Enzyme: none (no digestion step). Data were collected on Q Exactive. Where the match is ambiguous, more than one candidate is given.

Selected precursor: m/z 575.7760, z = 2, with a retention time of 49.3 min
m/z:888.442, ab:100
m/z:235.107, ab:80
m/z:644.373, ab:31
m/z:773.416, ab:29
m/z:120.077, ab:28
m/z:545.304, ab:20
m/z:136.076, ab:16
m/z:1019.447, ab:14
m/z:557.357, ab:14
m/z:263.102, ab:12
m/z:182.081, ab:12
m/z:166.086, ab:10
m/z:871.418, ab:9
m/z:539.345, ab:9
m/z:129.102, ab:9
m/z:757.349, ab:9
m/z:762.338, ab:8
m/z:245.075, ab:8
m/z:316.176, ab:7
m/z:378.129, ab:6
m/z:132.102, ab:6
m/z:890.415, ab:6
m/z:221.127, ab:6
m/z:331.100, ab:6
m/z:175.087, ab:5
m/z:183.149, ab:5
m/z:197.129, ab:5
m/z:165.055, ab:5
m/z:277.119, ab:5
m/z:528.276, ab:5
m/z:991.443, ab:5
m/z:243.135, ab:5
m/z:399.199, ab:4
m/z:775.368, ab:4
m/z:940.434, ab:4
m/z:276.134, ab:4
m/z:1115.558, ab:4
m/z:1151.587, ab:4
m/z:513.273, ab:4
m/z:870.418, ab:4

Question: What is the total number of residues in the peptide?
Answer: 9 residues in total.

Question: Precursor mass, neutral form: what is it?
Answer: With 1.00728 as the proton mass, (m/z − 1.00728) × 2 = 1149.537 Da.

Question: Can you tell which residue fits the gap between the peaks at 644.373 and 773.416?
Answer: The two peaks differ by 129.043; this matches glutamate (E), residue mass 129.043.

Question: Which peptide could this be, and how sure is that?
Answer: DFDEVRQEI (very high, 99%)

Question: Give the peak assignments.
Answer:
888.442 y(7)
235.107 a(2)
644.373 y(5)
773.416 y(6)
545.304 y(4)
1019.447 b(8)
263.102 b(2)
871.418 y(7)-NH3
762.338 b(6)
245.075 DE internal
378.129 b(3)
132.102 y(1)
528.276 y(4)-NH3
991.443 a(8)
243.135 y(2)-H2O

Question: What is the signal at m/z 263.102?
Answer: m/z 263.102: b(2), the first 2 residues (DF), charge 1+.

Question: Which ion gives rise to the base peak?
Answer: You are looking at y(7) at m/z 888.442, which corresponds to the last 7 residues (DEVRQEI), charge 1+.